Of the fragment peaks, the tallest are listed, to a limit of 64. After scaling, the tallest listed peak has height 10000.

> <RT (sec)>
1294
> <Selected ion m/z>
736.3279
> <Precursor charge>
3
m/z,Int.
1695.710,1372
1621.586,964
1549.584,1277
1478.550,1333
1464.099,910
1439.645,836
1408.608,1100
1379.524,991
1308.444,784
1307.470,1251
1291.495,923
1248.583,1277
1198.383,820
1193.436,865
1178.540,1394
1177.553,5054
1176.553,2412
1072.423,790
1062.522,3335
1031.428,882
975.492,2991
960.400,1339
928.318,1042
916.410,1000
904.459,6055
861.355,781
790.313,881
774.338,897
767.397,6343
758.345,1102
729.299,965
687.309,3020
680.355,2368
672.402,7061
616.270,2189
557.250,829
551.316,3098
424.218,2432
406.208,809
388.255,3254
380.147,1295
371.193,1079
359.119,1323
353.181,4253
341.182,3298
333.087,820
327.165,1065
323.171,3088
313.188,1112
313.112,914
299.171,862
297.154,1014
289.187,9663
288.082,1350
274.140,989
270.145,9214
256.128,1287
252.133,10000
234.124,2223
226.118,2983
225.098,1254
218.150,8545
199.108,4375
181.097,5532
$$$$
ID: APTATANGDC[+57.0215]AN[+0.9840]SAHSEYVAAK, probable, 90%; APTATAN[+0.9840]GDC[+57.0215]ANSAHSEYVAAK, outside chance, 5%
The fragments leave the site open.
Monoisotopic mass: 2205.9597 Da; Matched intensity: 65%; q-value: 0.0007; Source protein: Uncharacterized protein (LMXM_32_2440, E9B483); Residues the ladder does not order: A1-T3, T5-D9, A21-K22
Annotation for the first candidate: 181.097 [int. PT-H2O]; 199.108 [int. PT]; 218.150 [y2]; 225.098 [int. HS]; 252.133 [b3-H2O]; 256.128 [int. TAT-H2O]; 270.145 [b3]; 274.140 [int. TAT]; 289.187 [y3]; 313.188 [a4]; 323.171 [b4-H2O]; 333.087 [int. GDC[+57.0215]]; 341.182 [b4]; 371.193 [int. PTAT]; 380.147 [int. SEY]; 388.255 [y4]; 424.218 [b5-H2O]; 551.316 [y5]; 680.355 [y6]; 767.397 [y7]; 904.459 [y8]; 960.400 [y19-H2O²⁺]; 975.492 [y9]; 1062.522 [y10]; 1177.553 [y11]; 1248.583 [y12]; 1408.608 [y13]

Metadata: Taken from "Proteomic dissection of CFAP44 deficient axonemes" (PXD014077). Material from Leishmania mexicana MHOM/GT/2001/U1103 was analysed. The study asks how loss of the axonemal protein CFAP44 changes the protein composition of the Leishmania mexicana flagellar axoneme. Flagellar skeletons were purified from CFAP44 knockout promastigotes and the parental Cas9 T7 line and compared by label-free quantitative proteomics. Sample details: strain: MHOM/GT/2001/U1103 Cas9 T7; material: flagellar skeletons (axonemes) of promastigotes; genotype: parental (Cas9 T7); extract: detergent- and salt-insoluble flagellar skeleton fraction. Proteins were cut into peptides with trypsin. How were the spectra acquired? On Q Exactive, using HCD.